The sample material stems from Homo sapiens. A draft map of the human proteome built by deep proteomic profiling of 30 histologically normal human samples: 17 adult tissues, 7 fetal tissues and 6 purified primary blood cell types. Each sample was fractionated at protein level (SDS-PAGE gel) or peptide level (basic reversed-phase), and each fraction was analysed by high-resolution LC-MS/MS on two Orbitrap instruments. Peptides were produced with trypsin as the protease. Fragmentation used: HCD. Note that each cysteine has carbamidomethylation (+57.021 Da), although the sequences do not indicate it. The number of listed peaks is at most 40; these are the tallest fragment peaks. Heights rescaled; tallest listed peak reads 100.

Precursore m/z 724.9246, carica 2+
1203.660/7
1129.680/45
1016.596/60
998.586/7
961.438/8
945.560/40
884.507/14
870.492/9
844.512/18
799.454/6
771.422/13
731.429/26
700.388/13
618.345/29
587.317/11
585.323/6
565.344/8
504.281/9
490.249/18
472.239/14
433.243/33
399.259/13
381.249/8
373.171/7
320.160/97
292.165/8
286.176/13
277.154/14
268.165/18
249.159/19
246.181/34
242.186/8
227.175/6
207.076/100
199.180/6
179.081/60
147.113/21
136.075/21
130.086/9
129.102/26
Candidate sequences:
1. (+43.01)-YILATLLKEDVK, very strong
Molecular formula: C67H113N15O20
Calculated mass: 1447.8286 Da
Intensity explained: 87%
Bonds covered: 10 of 11
From protein: Aspartate--tRNA ligase, mitochondrial (DARS2, Q6PI48)
Residues: 551-562
Protein's organism: Homo sapiens
Stretches of unproven order: E9-D10
Peaks accounted for:
mz,ion
129.102,y1-H2O+
130.086,y1-NH3+
136.075,immonium Y
147.113,y1+
179.081,a1+
199.180,internal IL-CO
207.076,b1+
227.175,internal IL
242.186,internal LK
246.181,y2+
268.165,internal LAT-H2O
286.176,internal LAT
292.165,a2+
320.160,b2+
373.171,internal KED
399.259,internal ILAT
433.243,b3+
472.239,y4-H2O+
490.249,y4+
504.281,b4+
565.344,y10++
587.317,b5-H2O+
618.345,y5+
731.429,y6+
844.512,y7+
945.560,y8+
998.586,y9-H2O+
1016.596,y9+
1129.680,y10+
1203.660,b10+